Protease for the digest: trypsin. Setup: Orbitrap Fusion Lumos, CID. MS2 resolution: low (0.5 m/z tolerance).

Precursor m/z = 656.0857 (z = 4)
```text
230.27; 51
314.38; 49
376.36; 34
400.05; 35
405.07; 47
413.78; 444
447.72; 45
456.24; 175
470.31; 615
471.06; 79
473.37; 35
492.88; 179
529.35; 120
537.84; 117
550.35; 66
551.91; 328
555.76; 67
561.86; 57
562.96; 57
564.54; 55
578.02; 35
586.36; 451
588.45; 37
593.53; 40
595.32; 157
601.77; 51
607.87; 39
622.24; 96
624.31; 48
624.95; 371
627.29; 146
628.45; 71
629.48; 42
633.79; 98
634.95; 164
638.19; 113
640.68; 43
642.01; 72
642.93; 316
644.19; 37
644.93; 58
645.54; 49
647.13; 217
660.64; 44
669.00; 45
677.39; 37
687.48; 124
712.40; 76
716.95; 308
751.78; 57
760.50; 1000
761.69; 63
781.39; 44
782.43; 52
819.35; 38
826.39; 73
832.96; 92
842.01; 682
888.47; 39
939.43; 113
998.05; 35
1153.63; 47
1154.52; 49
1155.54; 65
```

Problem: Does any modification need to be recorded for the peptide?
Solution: Yes. Modification list: a TMT 6/10/11-plex tag on the N-terminus, methylthio (MMTS) blocking on C11 and a TMT 6/10/11-plex tag on K13.

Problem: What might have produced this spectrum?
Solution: (tmt)-HESENLYSIAC(mmts)DK(tmt)PQQVR
ID confidence: 99%
Other possibilities: none close

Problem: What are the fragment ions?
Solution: 627.29 is y(5), 492.88 is y(6)^2+ +K(tmt), 624.95 is y(8)^2+ +C(mmts)D, 716.95 is y(10)^2+ +IA, 760.50 is y(11)^2+ +S, 842.01 is y(12)^2+ +Y, 712.40 is b(4), 826.39 is b(5) +N, 413.78 is b(5)^2+, 939.43 is b(6) +L, 470.31 is b(6)^2+, 551.91 is b(7)^2+ +Y, 595.32 is b(8)^2+ +S, 687.48 is b(10)^2+ +IA, 819.35 is b(12)^2+ +C(mmts)D, 998.05 is b(13)^2+ +K(tmt), 832.96 is y(12)-H2O^2+, 642.93 is b(9)-H2O^2+, 628.45 is y(5) M+1